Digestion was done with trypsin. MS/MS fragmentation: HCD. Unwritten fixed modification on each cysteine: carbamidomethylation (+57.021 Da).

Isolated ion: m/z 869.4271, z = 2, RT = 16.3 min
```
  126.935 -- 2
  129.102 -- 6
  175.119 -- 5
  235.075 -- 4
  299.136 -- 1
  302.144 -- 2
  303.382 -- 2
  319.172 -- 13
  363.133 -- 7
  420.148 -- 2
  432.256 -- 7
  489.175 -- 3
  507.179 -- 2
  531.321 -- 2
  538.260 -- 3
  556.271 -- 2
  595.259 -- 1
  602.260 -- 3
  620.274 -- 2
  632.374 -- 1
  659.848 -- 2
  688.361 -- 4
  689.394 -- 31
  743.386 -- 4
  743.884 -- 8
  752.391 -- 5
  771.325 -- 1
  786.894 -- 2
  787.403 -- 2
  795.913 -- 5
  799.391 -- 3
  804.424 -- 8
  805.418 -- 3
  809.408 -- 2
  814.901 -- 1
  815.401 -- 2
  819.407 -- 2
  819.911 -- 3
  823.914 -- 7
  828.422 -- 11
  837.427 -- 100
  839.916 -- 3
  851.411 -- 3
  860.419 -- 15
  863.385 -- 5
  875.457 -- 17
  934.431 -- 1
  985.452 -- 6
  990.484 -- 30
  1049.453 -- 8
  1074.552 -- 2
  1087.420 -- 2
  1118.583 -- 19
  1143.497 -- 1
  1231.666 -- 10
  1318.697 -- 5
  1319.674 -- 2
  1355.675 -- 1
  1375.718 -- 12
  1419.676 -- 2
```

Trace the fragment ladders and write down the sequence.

Precursor: m/z 869.4271; charge: 2+; neutral mass: 1736.840 Da.

The y ladder begins at 19.018 (water plus a proton) and is read from the C-terminus:
y1 175.119: +156.101 = R
y3 319.172: +144.053 = possibly G + S (order not shown)
y4 432.256: +113.084 = L/I
y5 531.321: +99.065 = V
y6 632.374: +101.053 = T
y7 689.394: +57.020 = G
y8 804.424: +115.030 = D
y9 875.457: +71.033 = A
y10 990.484: +115.027 = D
y11 1118.583: +128.099 = K
y12 1231.666: +113.083 = L/I
y13 1318.697: +87.031 = S
y14 1375.718: +57.021 = G
MH+ exceeds the last y ion by 362.13, corresponding to a gap that this step does not resolve

b series, read from the N-terminus, beginning at a proton (1.007):
b2 235.075: +234.068 = possibly M(+15.99) + S (order not shown)
b3 363.133: +128.058 = Q
b4 420.148: +57.015 = G
b5 507.179: +87.031 = S
b6 620.274: +113.095 = L/I
b8 863.385: +243.111 = possibly D + K, or G + W (order not shown)
b9 934.431: +71.046 = A
b10 1049.453: +115.022 = D
b 1419.676: +370.223 = a gap that this step does not resolve
MH+ minus water minus the last b ion: 300.16 = a gap that this step does not resolve

Result: {234.068}QGSLKDADGTVL{144.053}R, incomplete where a mass is shown. Read L as L or I.

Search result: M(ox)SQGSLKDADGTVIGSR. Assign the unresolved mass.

M(ox)S weighs 234.067, for the gap of 234.068.
GS weighs 144.053, for the gap of 144.053.
Total: 1736.836 Da calculated, 1736.840 Da from the precursor.

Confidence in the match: very strong, 99%
What each peak is: 175.119 y1, 235.075 b2, 299.136 b3-CH4SO, 302.144 y3-NH3, 319.172 y3, 363.133 b3, 420.148 b4, 432.256 y4, 489.175 b5-H2O, 507.179 b5, 531.321 y5, 556.271 b6-CH4SO, 595.259 b12-H2O^2, 602.260 b6-H2O, 620.274 b6, 632.374 y6, 659.848 y13^2, 688.361 y14^2, 689.394 y7, 743.386 y15-H2O^2, 743.884 y15-NH3^2, 752.391 y15^2, 786.894 y16-H2O^2, 787.403 y8-NH3, 795.913 y16^2, 799.391 b8-CH4SO, 804.424 y8, 837.427 prec-CH4SO^2, 860.419 prec-H2O^2, 863.385 b8, 875.457 y9, 934.431 b9, 985.452 b10-CH4SO, 990.484 y10, 1049.453 b10, 1118.583 y11, 1231.666 y12, 1318.697 y13, 1355.675 b14-CH4SO, 1375.718 y14, 1419.676 b14